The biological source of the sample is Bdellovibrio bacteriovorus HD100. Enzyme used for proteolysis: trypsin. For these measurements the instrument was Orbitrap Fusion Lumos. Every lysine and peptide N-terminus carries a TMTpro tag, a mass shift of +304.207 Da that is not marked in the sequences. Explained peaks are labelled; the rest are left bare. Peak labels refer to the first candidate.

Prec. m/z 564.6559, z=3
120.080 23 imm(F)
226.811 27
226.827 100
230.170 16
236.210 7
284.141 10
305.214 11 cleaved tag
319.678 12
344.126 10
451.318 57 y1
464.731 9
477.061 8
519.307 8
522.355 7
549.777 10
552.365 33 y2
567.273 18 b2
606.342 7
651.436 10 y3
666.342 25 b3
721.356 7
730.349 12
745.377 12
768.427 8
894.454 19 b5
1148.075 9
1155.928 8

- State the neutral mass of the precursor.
  Using (m/z − 1.00728) × 3, the mass is 1690.946 Da.

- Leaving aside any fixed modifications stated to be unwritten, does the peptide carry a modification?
  Yes, it has oxidation on M1.

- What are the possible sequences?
  M(ox)DVLDFVTK
Estimated confidence: 99%

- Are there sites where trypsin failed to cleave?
  No, none.

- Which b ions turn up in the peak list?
  b2, b3 and b5.

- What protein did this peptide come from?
  DNA 3'-5' helicase (pcrA, Q6MI36), residues 1 to 9.

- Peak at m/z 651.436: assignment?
  The annotation at m/z 651.436 is y3, which stands for the last 3 residues (VTK), charge 1+.